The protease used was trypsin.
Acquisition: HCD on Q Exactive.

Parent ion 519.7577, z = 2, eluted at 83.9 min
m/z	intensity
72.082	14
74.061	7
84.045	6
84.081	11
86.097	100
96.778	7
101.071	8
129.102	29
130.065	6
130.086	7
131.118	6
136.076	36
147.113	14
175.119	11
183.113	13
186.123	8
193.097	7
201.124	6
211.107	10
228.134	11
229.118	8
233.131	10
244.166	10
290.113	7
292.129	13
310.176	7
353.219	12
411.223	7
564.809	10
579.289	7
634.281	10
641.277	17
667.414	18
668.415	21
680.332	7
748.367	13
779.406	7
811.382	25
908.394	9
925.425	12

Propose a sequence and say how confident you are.
LNGLDDTYK - almost certain

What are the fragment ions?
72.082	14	?
74.061	7	T immonium
84.045	6	?
84.081	11	K-NH3 immonium
86.097	100	L/I immonium
96.778	7	?
101.071	8	?
129.102	29	y1-H2O
130.065	6	?
130.086	7	y1-NH3
131.118	6	?
136.076	36	Y immonium
147.113	14	y1
175.119	11	?
183.113	13	?
186.123	8	?
193.097	7	?
201.124	6	internal LD-CO
211.107	10	b2-NH3
228.134	11	b2
229.118	8	internal LD
233.131	10	?
244.166	10	?
290.113	7	?
292.129	13	?
310.176	7	y2
353.219	12	?
411.223	7	y3
564.809	10	?
579.289	7	?
634.281	10	?
641.277	17	y5
667.414	18	?
668.415	21	?
680.332	7	?
748.367	13	?
779.406	7	?
811.382	25	y7
908.394	9	y8-NH3
925.425	12	y8

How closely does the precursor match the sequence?
Since the calculated m/z is 519.7587, the error works out to -2.0 ppm.

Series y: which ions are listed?
y1, y2, y3, y5, y7 and y8.

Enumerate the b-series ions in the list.
b2.

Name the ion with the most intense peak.
m/z 86.097, ion L/I immonium, the immonium ion of leucine or isoleucine.